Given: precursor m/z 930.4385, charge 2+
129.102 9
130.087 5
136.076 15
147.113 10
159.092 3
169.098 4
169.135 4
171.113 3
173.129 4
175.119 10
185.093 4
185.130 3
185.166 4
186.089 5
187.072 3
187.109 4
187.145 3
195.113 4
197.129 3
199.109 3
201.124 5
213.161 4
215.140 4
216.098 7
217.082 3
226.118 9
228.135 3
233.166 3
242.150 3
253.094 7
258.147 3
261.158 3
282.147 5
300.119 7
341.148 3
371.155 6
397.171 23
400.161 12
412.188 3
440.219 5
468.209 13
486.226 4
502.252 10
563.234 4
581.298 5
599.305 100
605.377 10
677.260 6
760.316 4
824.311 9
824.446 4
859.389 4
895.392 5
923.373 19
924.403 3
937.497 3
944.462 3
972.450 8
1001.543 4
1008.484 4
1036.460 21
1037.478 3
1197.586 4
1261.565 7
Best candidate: DHFYNM[+15.9949]VLPQPPSDAI (99%)
Elemental formula: C84H122N20O26S | Monoisotopic mass: 1858.8560 Da | Matched intensity: 63% | Bonds covered: 9 of 15 | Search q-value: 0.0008 | Protein's organism: Caenorhabditis elegans | Neutral mass: 1858.862 Da | Residues whose order the peaks leave open: D1-H2, P9-Q10, P12-I16
Matched peaks:
| m/z | ion |
|---|---|
| 502.252 | y5 |
| 599.305 | y6 +P |
| 937.497 | y9 +LPQ |
| 253.094 | b2 +DH |
| 400.161 | b3 +F |
| 563.234 | b4 +Y |
| 677.260 | b5 +N |
| 824.311 | b6 +M[+15.9949] |
| 923.373 | b7 +V |
| 1036.460 | b8 +L |
| 1261.565 | b10 +PQ |
| 185.130 | y2-H2O |
| 581.298 | y6-H2O |
| 185.093 | internal-PS |
| 185.166 | internal-VL-CO |
| 187.072 | internal-DA |
| 195.113 | internal-PP |
| 213.161 | internal-VL |
| 226.118 | internal-PQ |
| 282.147 | internal-PPS |
| 300.119 | internal-PSD |
| 371.155 | internal-PSDA |
| 397.171 | internal-PPSD |
| 468.209 | internal-PPSDA |
| 136.076 | imm. Y |

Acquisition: Species in the dataset: Caenorhabditis elegans and Homo sapiens. For digestion, trypsin was used. The instrument in this experiment was Q Exactive HF; ions were fragmented by HCD.